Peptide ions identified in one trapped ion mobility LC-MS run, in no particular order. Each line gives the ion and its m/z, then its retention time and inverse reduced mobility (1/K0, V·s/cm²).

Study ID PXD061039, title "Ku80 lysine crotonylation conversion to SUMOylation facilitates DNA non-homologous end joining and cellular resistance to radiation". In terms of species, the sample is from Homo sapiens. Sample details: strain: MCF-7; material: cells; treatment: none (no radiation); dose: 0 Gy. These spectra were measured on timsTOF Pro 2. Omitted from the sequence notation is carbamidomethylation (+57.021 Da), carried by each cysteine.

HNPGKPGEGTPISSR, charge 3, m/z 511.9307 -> 1/K0 0.817, RT 3.7 min
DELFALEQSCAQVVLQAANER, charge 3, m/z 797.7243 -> 1/K0 1.053, RT 79.3 min
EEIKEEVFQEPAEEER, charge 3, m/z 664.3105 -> 1/K0 0.858, RT 26.0 min
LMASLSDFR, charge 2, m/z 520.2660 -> 1/K0 0.857, RT 38.3 min
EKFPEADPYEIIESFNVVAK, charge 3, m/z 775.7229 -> 1/K0 0.950, RT 79.5 min
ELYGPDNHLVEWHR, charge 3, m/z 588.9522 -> 1/K0 0.854, RT 30.2 min
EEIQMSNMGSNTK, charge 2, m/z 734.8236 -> 1/K0 1.020, RT 14.1 min
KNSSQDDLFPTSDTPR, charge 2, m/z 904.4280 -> 1/K0 1.108, RT 20.1 min
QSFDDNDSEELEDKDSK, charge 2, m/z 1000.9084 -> 1/K0 1.128, RT 11.4 min